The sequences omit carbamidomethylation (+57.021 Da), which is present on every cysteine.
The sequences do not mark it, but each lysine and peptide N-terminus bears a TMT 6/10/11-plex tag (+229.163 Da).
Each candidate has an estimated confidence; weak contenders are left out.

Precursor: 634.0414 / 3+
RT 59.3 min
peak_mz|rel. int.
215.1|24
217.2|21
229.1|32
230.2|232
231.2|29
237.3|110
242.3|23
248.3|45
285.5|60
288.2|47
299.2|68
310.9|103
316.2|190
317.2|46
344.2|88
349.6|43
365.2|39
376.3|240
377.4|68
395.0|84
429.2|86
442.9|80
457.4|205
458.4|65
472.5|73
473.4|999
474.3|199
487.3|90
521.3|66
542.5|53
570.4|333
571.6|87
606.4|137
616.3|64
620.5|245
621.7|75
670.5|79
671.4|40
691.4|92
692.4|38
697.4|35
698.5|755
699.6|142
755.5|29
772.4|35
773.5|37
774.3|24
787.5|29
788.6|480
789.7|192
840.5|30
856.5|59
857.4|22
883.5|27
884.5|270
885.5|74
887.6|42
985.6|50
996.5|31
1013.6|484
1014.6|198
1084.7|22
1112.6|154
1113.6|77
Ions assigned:
473.4 → y2
698.5 → b4
1013.6 → b6
788.6 → y5
570.4 → b3
884.5 → b5
620.5 → y3
376.3 → y1
457.4 → b2
474.3 → y2 isotope
1014.6 → b6 isotope
789.7 → y5 isotope
316.2 → a1
1112.6 → b7
699.6 → b4 isotope
237.3 → y2^2
310.9 → y3^2
691.4 → y4
344.2 → b1
395.0 → y5^2
442.9 → b5^2
1113.6 → b7 isotope
621.7 → y3 isotope
885.5 → b5 isotope
377.4 → y1 isotope
458.4 → b2 isotope
856.5 → a5
542.5 → a3
887.6 → y6
692.4 → y4 isotope
996.5 → b6-17
Ranked matches:
1. NILQWEVPAFPK | 0.99
Modified residues: only the fixed ones; Formula: C86[13C]8H144N18[15N]2O21; Theoretical neutral mass: 1899.1024 Da; Mass error: -0.0 ppm; Explained intensity: 78%; Bond coverage: 11 of 11; Neutral mass: 1899.102 Da; Residues whose order the peaks leave open: none

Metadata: Source organism: Mus musculus. Mice were treated with chemotherapy (doxorubicin, cyclophosphamide and paclitaxel) to relate intestinal inflammation, gut microbiome changes and cognitive changes. Proteins were quantified in one TMT multiplex combining treated and control samples, split into basic-pH super-fractions. Proteins were digested with trypsin. Tandem mass spectra were obtained on Orbitrap Eclipse. Fragment masses are of low resolution, good to about 0.5 m/z.